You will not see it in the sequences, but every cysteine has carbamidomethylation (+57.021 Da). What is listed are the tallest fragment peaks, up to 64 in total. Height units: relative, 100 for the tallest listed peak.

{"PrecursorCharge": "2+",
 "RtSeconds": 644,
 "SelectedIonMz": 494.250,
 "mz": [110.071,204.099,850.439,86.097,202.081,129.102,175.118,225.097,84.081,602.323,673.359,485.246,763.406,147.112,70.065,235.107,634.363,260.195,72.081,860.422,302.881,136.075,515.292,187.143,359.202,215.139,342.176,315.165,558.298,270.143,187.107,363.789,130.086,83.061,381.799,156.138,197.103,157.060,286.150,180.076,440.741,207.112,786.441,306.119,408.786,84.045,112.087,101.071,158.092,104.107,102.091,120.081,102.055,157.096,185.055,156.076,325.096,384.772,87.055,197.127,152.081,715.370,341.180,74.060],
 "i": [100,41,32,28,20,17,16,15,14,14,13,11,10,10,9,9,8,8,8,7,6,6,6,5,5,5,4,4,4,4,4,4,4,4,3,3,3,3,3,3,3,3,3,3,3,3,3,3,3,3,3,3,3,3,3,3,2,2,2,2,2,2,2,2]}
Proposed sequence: HSEAFLQR (0.95)
Chemical formula: C43H66N14O13; Intensity explained: 45%; Protein: Mitochondrial import inner membrane translocase subunit Tim29 (Timm29, Q8BGX2); Location: 111-118
Peak labels:
mz,ion
84.045,imm E-H2O
86.097,imm L/I
101.071,imm Q
102.055,imm E
110.071,imm H
112.087,imm R-NH3
120.081,imm F
158.092,y1-NH3
175.118,y1
197.103,a2
225.097,b2
286.150,y2-NH3
485.246,precursor-H2O(2+)
634.363,y5
763.406,y6
850.439,y7

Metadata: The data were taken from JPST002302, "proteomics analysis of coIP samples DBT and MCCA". Origin (species): Mus musculus. Conditions of this sample: genotype: wild type; treatment: anti-DBT antibody pull-down. The protease here was trypsin. The measurements used Q Exactive as the mass spectrometer and HCD for fragmentation.